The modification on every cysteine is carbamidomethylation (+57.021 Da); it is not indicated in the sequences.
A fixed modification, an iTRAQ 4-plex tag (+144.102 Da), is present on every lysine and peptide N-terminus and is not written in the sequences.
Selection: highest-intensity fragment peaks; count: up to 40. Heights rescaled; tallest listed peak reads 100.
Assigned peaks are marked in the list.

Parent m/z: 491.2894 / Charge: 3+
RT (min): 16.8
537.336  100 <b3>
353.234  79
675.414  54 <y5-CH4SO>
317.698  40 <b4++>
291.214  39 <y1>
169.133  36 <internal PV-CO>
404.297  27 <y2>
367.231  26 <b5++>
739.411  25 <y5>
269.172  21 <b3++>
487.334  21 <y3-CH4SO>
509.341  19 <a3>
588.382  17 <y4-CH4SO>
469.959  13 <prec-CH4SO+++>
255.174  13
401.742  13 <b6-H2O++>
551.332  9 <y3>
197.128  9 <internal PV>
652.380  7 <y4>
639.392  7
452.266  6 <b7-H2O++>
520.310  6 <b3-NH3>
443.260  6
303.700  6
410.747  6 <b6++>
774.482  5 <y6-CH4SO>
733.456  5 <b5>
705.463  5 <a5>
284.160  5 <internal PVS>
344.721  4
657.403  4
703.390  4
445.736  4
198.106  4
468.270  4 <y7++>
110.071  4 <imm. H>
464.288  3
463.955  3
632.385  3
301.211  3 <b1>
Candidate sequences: {"RVHPVSTM(ox)IK": "99%"}
Mods: oxidation on M8
Chemical formula: C59[13C]6H114N18[15N]2O16S
Calculated monoisotopic mass: 1470.8584 Da
Precursor error: -8.2 ppm
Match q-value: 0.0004
Observed mass: 1470.846 Da
Order not fixed by the main ion series: V2-H3

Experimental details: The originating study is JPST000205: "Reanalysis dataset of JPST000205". Sample from Homo sapiens. The sample: strain: HCT116; material: cells; health: colorectal cancer; itraq mix: metastatic clone (116, 117) vs non-metastatic parent clone (114, 115). Protease used: trypsin. The instrument was LTQ Orbitrap Velos.